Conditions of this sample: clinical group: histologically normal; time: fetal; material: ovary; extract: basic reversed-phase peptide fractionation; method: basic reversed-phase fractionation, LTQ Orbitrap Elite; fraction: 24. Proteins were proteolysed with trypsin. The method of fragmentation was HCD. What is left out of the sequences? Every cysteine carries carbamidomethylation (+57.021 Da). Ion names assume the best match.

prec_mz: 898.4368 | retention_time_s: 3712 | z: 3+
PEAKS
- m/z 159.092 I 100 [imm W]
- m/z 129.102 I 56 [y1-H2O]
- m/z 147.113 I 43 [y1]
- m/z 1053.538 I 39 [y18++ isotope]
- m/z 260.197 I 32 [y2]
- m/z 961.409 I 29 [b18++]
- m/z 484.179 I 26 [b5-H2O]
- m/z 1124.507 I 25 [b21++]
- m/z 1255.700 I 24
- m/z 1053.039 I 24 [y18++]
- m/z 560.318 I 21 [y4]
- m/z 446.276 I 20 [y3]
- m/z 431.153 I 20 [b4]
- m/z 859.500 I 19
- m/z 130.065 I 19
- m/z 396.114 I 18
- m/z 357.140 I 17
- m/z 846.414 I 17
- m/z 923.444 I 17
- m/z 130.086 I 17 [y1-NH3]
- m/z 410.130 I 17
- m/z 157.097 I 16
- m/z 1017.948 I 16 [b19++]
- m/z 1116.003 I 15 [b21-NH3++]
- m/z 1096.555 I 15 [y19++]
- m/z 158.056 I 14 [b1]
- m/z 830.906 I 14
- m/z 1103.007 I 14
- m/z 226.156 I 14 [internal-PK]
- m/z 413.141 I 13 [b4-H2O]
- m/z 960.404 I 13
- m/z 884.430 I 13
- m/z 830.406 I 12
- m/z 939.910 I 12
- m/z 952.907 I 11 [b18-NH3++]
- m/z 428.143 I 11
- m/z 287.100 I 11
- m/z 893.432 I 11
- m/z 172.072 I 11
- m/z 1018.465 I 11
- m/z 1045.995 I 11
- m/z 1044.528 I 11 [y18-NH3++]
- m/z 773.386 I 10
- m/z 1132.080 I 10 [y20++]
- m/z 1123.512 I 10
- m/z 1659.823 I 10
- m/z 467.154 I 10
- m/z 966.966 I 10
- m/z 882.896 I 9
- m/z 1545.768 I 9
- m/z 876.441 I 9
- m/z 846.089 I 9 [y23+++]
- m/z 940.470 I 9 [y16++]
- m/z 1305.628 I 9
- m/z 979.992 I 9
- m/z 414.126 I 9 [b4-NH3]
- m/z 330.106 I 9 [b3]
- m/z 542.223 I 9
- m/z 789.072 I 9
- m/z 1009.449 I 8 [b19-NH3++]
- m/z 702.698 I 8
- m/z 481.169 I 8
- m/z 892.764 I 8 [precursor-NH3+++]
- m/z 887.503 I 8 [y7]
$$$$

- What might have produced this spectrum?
  [+43.0058]-NGDTASPKEYTAGREADDIVNWLK
Match confidence: 90%